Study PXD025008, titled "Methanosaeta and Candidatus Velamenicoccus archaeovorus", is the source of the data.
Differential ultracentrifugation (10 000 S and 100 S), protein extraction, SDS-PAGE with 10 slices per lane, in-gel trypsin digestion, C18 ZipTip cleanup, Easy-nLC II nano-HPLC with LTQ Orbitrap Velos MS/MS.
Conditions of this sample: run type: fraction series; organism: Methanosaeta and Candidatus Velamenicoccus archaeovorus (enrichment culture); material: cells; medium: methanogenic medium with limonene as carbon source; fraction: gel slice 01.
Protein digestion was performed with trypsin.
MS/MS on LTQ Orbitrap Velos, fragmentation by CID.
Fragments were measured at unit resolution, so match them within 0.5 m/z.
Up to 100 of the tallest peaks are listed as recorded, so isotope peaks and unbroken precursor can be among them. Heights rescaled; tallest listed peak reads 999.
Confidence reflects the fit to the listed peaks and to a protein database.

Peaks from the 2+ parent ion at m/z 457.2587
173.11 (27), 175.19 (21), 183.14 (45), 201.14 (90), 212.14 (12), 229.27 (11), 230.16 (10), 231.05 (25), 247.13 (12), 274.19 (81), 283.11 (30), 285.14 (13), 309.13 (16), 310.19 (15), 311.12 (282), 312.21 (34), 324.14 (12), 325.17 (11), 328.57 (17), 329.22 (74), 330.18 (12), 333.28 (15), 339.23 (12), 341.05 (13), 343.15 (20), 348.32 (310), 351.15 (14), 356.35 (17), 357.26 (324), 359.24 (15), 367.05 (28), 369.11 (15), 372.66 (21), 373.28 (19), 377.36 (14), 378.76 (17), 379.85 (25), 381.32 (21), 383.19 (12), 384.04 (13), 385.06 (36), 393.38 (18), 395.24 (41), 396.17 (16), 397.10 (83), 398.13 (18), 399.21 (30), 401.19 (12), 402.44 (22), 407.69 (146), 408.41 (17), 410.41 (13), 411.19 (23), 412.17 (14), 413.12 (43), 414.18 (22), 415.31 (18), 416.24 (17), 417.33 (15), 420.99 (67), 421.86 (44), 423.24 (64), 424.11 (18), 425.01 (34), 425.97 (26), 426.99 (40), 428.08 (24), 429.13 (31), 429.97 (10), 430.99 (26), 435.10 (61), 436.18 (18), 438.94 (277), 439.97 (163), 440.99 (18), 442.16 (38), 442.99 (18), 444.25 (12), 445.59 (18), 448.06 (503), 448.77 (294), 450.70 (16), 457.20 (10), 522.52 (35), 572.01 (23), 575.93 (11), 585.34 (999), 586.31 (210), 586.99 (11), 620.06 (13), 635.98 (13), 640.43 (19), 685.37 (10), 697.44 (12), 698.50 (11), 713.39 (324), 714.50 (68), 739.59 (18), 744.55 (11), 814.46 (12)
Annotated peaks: 175.19 -> y1; 274.19 -> y2; 585.34 -> y5; 713.39 -> y6; 357.26 -> y6^2; 407.69 -> y7^2; 201.14 -> b2; 329.22 -> b3; 348.32 -> y6-H2O^2; 183.14 -> b2-H2O; 311.12 -> b3-H2O; 173.11 -> a2; 448.06 -> precursor-H2O^2; 586.31 -> y5+i; 714.50 -> y6+i
Possible identities:
1) VTQPDVVR | 0.99
Precursor error: -0.0 ppm
Cleavages seen: 5 of 7